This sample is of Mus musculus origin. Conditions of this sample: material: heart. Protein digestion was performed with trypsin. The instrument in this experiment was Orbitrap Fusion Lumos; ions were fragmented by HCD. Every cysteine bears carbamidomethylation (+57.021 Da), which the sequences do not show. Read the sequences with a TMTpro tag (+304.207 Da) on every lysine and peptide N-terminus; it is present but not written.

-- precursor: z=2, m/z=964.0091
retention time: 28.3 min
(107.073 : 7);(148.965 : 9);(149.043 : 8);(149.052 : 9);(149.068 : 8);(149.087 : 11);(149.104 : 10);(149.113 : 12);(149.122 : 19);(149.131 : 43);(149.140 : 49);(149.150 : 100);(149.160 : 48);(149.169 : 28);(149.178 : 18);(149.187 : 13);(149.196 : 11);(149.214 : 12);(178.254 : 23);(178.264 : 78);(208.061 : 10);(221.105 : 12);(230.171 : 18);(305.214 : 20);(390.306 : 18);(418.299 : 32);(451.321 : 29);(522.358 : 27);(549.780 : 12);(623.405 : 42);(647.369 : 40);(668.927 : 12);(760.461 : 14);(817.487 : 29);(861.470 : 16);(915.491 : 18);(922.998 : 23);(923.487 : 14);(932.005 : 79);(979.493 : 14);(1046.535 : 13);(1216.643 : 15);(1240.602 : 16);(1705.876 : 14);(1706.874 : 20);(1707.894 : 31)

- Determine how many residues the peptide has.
  It contains 12 residues.

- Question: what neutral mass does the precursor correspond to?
  Subtract 1.00728 from the m/z and multiply the result by 2: 1926.004 Da.

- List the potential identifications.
  INDAM(ox)NMGHTAK
Reliability: 90%
Close rivals: INDAMNM(ox)GHTAK 10%
The fragments leave the site open.

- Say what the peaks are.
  {"932.005": "parent-CH4SO^2", "623.405": "y3", "647.369": "b3", "418.299": "b1", "451.321": "y1", "817.487": "y5", "522.358": "y2", "305.214": "intact tag", "390.306": "a1", "915.491": "b6-CH4SO", "1240.602": "b9-CH4SO", "1216.643": "y9-CH4SO", "760.461": "y4", "979.493": "b6"}